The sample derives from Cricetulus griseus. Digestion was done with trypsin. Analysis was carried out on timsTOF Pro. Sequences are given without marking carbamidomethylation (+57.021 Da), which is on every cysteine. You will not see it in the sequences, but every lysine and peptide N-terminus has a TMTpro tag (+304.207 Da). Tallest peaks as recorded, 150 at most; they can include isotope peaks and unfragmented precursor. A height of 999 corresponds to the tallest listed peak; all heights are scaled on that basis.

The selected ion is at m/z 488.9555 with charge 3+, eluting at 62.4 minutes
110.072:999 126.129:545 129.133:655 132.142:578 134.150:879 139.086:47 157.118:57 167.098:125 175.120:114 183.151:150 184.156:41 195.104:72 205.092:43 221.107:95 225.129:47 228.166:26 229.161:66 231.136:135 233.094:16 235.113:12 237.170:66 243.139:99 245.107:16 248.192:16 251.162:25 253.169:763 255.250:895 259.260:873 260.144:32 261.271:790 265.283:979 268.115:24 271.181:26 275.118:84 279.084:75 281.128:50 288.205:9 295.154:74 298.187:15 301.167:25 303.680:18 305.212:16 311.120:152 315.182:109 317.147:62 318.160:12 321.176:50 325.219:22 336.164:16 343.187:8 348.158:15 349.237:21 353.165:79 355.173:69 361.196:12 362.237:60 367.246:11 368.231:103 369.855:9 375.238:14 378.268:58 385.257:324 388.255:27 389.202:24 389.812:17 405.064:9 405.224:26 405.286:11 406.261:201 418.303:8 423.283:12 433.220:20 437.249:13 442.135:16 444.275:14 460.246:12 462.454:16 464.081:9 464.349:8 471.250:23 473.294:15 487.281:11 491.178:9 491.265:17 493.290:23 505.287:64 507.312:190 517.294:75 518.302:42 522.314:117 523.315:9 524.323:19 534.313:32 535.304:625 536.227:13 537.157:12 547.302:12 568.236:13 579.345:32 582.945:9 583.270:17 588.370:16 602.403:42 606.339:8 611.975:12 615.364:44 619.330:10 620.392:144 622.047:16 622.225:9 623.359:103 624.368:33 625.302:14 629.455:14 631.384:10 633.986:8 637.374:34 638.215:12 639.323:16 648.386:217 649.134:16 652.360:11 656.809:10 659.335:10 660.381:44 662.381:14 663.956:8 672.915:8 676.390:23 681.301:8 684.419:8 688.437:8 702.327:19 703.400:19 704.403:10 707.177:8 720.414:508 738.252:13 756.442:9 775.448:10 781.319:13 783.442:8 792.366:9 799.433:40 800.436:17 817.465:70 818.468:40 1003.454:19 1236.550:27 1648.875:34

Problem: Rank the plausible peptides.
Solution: TELPPTHPIR
Conf.: very high, 99%

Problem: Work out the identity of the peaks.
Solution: imm(H) (110.072), tag reporter (134.150), tag reporter (129.133), b2 (535.304), tag reporter (132.142), tag reporter (126.129), y6 (720.414), y3 (385.257), b3 (648.386), b1 (406.261), a2 (507.312), a3 (620.392), y4 (522.314), y1 (175.120), y3-NH3 (368.231), y5 (623.359), b2-H2O (517.294), y7 (817.465), y4-NH3 (505.287), a1 (378.268), b2-H2O+i (518.302), y7+i (818.468), y5+i (624.368), internal-PPTH (433.220), whole tag (305.212), internal-PTH (336.164), y3-H2O (367.246), y2 (288.205), y4+i (523.315), y5-NH3 (606.339)

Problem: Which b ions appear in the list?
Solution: b1, b2 and b3.

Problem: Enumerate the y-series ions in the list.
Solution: y1, y2, y3, y4, y5, y6 and y7.

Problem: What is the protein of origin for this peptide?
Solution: 14-3-3 protein epsilon (LOC100753603, A0A8C2LRM9), residues 161 to 170; number of other genes with the same peptide: 1.

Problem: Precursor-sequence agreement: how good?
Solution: Using the theoretical m/z of 488.9546, one obtains an error of +1.8 ppm.